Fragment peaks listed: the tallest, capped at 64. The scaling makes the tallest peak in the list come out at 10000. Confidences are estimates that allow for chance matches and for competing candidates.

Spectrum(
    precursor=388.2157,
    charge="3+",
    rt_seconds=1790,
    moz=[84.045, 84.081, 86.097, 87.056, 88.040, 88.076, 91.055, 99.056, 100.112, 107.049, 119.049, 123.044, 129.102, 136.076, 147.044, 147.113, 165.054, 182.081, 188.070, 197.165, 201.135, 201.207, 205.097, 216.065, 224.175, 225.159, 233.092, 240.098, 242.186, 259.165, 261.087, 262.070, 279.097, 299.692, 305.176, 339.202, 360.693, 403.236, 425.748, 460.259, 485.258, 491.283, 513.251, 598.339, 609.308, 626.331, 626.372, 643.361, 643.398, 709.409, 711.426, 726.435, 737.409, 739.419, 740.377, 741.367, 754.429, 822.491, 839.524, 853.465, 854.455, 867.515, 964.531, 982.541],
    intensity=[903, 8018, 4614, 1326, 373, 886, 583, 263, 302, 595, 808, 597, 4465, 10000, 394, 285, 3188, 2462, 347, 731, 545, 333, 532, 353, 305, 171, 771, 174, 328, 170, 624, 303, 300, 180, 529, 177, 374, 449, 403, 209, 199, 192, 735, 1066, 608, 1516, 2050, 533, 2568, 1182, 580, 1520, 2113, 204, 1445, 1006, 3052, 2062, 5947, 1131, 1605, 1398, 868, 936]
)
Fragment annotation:
84.05	immonium Q-NH3
84.08	immonium K-NH3
86.10	immonium L/I
87.06	immonium N
136.08	immonium Y
182.08	y1
224.18	b2-H2O
225.16	b2-NH3
242.19	b2
279.10	y2-NH3
305.18	b5-NH3++
339.20	b3-NH3
425.75	b7-NH3++
491.28	b8++
513.25	internal NNRQ
626.37	b5
726.44	a6
737.41	b6-NH3
754.43	b6
839.52	a7
867.52	b7
964.53	b8-NH3
Best match: KLNNRQLNY, probability 99%
Theoretical neutral mass: 1161.6255 Da
Mass error: -0.2 ppm
Cleavages seen: 5 of 8
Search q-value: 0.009

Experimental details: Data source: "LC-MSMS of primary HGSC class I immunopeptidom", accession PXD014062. The sample analysed here came from Homo sapiens. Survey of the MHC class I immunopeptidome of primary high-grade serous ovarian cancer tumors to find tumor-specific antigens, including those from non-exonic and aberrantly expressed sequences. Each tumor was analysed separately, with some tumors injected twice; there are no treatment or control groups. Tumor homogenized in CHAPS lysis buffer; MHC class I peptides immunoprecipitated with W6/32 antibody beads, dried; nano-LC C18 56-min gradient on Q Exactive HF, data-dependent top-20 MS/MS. Experimental condition: material: ovarian tumor tissue; clinical group: high-grade serous ovarian carcinoma; extract: MHC class I immunoprecipitated peptides (W6/32). These are peptides measured without any protease digest. The peptides were measured on Q Exactive HF.